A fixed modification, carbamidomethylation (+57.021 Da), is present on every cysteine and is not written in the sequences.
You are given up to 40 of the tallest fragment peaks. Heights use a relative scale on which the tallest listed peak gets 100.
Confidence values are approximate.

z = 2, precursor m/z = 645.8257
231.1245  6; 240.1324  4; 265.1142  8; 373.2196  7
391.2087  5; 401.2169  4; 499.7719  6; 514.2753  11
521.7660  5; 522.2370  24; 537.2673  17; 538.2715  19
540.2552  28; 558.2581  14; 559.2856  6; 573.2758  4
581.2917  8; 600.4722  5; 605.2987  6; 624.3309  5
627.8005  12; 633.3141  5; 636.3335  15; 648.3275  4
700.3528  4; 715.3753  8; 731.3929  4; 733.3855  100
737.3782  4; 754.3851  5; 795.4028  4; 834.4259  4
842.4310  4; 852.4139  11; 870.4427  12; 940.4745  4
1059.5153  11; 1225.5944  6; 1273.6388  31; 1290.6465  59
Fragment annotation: 733.39 = y7, 1290.65 = p, 540.26 = b4-H2O, 537.27 = y5, 636.33 = y6, 870.44 = y8, 715.38 = y7-H2O, 265.11 = a2, 499.77 = y9^2, 754.39 = b6, 391.21 = internal HPVG, 401.22 = internal PVGF
Candidates, best first:
* EYKHPVGFEGK (very high, 99%)
PTMs: none
Molecular formula: C60H87N15O17
Mass error: -2.8 ppm
Intensity explained: 54%
Protein match: Dimethylaniline monooxygenase [N-oxide-forming] 2 (Fmo2, Q8K2I3)
Position in protein: 175-185
Species: Mus musculus
Neutral mass: 1289.637 Da

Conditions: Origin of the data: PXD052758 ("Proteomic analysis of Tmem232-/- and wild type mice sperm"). The sample was sourced from Mus musculus. Recorded for this sample: material: sperm from caudal epididymis; time: 8 weeks old; multiplexed genotypes: Tmem232 knockout and wild type. Protein cleavage by trypsin. What were the spectra measured on? timsTOF Pro. Fragment m/z values are singly charged equivalents where a charge could be assigned, and as recorded otherwise.